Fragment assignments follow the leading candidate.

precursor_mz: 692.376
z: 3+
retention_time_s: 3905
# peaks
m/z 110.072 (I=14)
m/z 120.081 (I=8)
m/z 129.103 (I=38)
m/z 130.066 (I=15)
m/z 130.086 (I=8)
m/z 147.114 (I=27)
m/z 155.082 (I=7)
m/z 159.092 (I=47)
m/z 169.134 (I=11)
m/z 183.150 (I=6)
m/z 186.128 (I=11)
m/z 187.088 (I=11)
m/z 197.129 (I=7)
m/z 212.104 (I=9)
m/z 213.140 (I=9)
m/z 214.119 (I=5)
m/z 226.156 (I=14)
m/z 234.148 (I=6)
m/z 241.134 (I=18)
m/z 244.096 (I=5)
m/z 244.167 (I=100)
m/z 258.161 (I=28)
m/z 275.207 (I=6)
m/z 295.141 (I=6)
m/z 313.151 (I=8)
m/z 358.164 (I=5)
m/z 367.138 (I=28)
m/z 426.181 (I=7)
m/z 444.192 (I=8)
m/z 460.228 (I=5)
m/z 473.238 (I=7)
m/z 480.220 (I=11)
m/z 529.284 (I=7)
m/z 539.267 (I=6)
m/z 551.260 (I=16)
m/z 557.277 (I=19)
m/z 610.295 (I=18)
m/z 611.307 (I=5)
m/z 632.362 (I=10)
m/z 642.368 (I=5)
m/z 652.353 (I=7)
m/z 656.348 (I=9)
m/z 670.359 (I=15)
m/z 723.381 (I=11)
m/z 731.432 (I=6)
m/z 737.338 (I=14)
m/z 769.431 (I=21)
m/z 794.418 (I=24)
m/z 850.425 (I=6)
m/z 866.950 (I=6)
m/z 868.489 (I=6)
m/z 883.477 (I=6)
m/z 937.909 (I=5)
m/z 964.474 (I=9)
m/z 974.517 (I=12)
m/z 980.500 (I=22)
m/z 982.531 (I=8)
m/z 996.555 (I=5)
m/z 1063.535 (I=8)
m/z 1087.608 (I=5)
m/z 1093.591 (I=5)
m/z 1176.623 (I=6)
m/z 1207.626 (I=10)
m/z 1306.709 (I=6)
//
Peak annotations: 147.114 y1 +K, 244.167 y2 +P, 473.238 y4 +ND, 610.295 y5 +H, 723.381 y6 +I, 794.418 y7 +A, 980.500 y8 +W, 1093.591 y9 +L, 1207.626 y10 +N, 197.129 b2 +VP, 656.348 b7, 769.431 b8 +L, 129.103 y1-H2O, 130.086 y1-NH3, 169.134 a2, 226.156 a3, 155.082 internal PG, 212.104 internal PGG, 214.119 internal VN, 313.151 internal PGGT, 367.138 internal HND, 444.192 internal PGGTM, 480.220 internal IHND, 557.277 internal PGGTML, 110.072 imm(H), 159.092 imm(W)
Proposed peptides:
1. VPGGTMLLVNLWAIHNDPK 0.99
Modified residues: none
Matched intensity: 60%
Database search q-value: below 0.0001
Order not shown by the fragments: V1-P2, G3-L7, N16-D17

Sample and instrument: Protease used: trypsin. Precursor fragmentation: HCD.